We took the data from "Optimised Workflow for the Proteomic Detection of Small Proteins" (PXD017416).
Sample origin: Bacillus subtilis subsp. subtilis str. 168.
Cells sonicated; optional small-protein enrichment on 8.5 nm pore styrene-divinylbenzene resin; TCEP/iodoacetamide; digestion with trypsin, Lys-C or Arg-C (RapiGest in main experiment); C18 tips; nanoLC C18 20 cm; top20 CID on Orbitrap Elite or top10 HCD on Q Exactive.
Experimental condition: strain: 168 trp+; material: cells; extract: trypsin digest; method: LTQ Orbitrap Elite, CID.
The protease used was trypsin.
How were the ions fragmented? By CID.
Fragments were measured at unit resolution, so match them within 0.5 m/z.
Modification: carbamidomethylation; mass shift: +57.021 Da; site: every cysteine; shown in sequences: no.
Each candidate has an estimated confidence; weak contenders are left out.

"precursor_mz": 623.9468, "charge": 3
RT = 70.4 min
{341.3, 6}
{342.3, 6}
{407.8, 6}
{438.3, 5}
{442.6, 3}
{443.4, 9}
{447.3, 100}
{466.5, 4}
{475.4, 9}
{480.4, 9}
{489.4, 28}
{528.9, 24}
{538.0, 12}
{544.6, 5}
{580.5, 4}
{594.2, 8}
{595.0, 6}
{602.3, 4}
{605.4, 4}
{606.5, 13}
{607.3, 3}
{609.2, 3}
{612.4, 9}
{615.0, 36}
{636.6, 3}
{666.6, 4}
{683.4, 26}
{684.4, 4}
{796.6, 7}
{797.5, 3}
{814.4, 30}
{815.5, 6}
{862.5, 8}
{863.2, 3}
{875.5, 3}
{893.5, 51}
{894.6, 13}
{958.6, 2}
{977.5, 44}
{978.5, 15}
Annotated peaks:
y6 683.4
y6++ 342.3
y8 +PL 893.5
y8++ 447.3
y10++ +FY 602.3
b8 814.4
b8++ 407.8
b9 +Y 977.5
b9++ 489.4
b10++ +P 538.0
b16++ 862.5
y8-H2O++ 438.3
b9-H2O++ 480.4
y9++ or b10-H2O++ 528.9
y6 13C 684.4
b8 13C 815.5
y8 13C 894.6
b9 13C 978.5
Top hit: NHGVDSGFYPLGSCTMK - secure, 99%
PTMs: only the fixed ones
Error: +0.0 ppm
Bonds covered: 6 of 16
From protein: Probable glycine dehydrogenase (decarboxylating) subunit 2 (gcvPB, P54377)
Location: 67-83
Measured neutral mass: 1868.819 Da
Order taken from the database: N1-G7, G12-M16